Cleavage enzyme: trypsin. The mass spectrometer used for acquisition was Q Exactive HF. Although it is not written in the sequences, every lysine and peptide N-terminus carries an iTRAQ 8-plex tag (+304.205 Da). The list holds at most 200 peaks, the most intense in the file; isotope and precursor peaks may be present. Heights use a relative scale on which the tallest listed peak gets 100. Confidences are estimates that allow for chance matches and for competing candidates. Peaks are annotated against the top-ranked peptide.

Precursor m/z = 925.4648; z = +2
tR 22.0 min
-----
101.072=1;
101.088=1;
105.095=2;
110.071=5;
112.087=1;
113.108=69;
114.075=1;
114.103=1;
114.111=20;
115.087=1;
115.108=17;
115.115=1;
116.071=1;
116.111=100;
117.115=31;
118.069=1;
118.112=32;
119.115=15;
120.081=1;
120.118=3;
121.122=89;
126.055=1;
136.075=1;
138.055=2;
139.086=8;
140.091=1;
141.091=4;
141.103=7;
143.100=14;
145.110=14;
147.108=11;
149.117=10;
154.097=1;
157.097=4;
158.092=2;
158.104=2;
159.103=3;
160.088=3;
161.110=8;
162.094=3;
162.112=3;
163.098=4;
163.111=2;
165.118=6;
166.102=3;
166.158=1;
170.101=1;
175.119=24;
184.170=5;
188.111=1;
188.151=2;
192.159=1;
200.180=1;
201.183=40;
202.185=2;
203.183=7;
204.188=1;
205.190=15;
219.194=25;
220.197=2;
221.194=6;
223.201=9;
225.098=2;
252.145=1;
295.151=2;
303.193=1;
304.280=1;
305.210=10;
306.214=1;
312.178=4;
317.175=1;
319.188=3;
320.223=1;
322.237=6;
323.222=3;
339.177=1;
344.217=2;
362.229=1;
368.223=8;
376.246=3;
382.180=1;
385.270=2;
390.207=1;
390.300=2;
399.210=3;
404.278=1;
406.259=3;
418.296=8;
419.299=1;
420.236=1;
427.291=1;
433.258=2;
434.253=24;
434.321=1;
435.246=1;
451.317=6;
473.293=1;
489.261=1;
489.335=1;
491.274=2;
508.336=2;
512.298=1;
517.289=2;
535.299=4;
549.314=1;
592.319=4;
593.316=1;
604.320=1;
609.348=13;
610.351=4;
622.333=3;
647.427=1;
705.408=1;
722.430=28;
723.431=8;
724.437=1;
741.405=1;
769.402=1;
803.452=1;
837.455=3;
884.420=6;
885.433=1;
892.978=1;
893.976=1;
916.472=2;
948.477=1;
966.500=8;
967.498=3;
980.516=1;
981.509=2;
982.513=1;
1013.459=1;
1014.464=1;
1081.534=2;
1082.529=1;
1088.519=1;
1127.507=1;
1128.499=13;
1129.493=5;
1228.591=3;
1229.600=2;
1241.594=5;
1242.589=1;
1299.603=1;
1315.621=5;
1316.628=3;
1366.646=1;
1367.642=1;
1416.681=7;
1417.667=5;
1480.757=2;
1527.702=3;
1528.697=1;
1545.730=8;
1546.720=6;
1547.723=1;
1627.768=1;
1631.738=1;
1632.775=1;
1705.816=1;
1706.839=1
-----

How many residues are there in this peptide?
Length: 13 residues.

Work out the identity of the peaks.
175.119 -> y1, 312.178 -> y2, 399.210 -> y3, 512.298 -> y4, 609.348 -> y5, 722.430 -> y6, 837.455 -> y7, 966.500 -> y8, 1081.534 -> y9, 1228.591 -> y10, 1315.621 -> y11, 1416.681 -> y12, 434.253 -> b1, 535.299 -> b2, 622.333 -> b3, 769.402 -> b4, 884.420 -> b5, 1013.459 -> b6, 1128.499 -> b7, 1241.594 -> b8, 158.092 -> y1-NH3, 295.151 -> y2-NH3, 382.180 -> y3-NH3, 592.319 -> y5-NH3, 705.408 -> y6-NH3, 948.477 -> y8-H2O, 517.289 -> b2-H2O, 604.320 -> b3-H2O, 406.259 -> a1, 741.405 -> a4, 916.472 -> p-H2O++, 110.071 -> Imm-H, 112.087 -> Imm-R-NH3, 305.210 -> cleaved tag, 113.108 -> reporter ion, 114.103 -> reporter ion, 114.111 -> reporter ion, 115.108 -> reporter ion, 115.115 -> reporter ion, 116.111 -> reporter ion, 117.115 -> reporter ion, 118.112 -> reporter ion, 119.115 -> reporter ion, 120.118 -> reporter ion, 121.122 -> reporter ion, 306.214 -> cleaved tag isotope, 610.351 -> y5 isotope, 723.431 -> y6 isotope, 724.437 -> y6 2nd isotope, 967.498 -> y8 isotope, 1014.464 -> b6 isotope, 1082.529 -> y9 isotope, 1129.493 -> b7 isotope, 1229.600 -> y10 isotope, 1242.589 -> b8 isotope, 1316.628 -> y11 isotope

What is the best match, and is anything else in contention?
1. ETSFDEDIPLSHR | secure, 99%

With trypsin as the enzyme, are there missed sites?
None present.

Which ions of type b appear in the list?
b1, b2, b3, b4, b5, b6, b7 and b8.

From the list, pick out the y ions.
y1, y2, y3, y4, y5, y6, y7, y8, y9, y10, y11 and y12.

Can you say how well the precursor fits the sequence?
Taking 925.4653 as the calculated m/z, the error equals -0.5 ppm.